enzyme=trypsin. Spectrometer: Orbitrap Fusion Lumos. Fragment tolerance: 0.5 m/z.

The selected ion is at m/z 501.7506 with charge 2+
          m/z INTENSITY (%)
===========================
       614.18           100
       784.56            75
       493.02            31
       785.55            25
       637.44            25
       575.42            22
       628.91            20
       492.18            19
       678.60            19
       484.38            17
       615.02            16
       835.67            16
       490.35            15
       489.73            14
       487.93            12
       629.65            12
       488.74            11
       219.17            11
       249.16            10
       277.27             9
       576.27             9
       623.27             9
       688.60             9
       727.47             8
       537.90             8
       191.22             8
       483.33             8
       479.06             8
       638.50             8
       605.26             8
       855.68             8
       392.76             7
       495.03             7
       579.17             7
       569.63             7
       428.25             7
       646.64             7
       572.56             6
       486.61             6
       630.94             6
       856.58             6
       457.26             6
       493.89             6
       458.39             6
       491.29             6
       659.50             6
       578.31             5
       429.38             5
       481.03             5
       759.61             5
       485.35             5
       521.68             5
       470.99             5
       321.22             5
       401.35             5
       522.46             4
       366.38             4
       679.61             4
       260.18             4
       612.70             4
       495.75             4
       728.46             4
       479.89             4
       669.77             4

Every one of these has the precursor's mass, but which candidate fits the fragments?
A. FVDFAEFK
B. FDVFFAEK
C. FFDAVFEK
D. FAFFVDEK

FAFFVDEK, listed as D. Looking at matched b and y ions, we get 5 for A, 6 for B, 6 for C and 11 for D.

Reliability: high, 99%
Explained peaks:
a2: 191.22
b2: 219.17
b3: 366.38
y6++: 392.76
y4: 490.35
y4 isotope: 491.29
prec-H2O++: 493.02
y5: 637.44
y5 isotope: 638.50
b6: 727.47
b6 isotope: 728.46
y6: 784.56
y6 isotope: 785.55